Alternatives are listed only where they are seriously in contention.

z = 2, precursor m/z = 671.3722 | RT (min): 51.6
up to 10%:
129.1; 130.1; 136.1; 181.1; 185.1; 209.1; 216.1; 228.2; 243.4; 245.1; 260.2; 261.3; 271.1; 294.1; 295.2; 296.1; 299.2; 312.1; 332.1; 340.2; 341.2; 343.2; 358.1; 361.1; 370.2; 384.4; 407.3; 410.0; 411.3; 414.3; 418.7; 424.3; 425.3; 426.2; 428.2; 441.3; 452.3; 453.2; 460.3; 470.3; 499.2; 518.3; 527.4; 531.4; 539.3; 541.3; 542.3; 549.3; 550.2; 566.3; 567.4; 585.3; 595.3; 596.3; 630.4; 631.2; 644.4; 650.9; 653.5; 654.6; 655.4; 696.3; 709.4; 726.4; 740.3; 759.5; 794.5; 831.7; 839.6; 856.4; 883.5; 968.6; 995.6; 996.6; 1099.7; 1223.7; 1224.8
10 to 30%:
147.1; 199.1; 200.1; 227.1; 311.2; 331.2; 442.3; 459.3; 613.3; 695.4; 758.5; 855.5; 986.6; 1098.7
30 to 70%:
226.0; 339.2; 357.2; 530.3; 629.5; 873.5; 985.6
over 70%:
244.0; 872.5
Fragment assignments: y1 147.1, y2 260.2, y3 331.2, y4 459.3, y5 530.3, y6 629.5, y7 758.5, y8 872.5, y9 985.6, y10 1098.7, b2 244.0, b3 357.2, b4 470.3, b8 883.5, y1-H2O 129.1, y4-H2O 441.3, y7-H2O 740.3, y9-NH3 968.6, b2-H2O 226.0, b3-H2O 339.2, b4-H2O 452.3, b5-H2O 566.3, b5-NH3 567.4, b6-H2O 695.4, b7-H2O 794.5, a2 216.1, a4 or y4-NH3 442.3, y8-NH3 or a8 855.5, b3 13C 358.1, y4 13C 460.3, y5 13C 531.4, y6 13C 630.4, y7 13C 759.5, y8 13C 873.5, y9 13C 986.6, y10 13C 1099.7
Putative IDs:
* ENLLNEVAQALK 0.99
Elemental formula: C58H100N16O20
Calculated mass: 1340.7300 Da
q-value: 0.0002
Source protein: Alanine--tRNA ligase (alaS, B8I408)
Order taken from the database: E1-N2

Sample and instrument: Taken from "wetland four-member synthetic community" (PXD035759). Experimental condition: organism: Ruminiclostridium cellulolyticum + Desulfovibrio vulgaris + Methanospirillum hungatei + Methanosaeta concilii; strain: H10 + Hildenborough + JF-1 + GP6; material: cells (quad-culture cell pellet); medium: modified VM medium with 10 g/L cellulose. Protease for the digest: trypsin. Mass spectrometer LTQ Orbitrap Elite, fragmentation HCD. The fragment scans are low resolution (about ±0.5 m/z).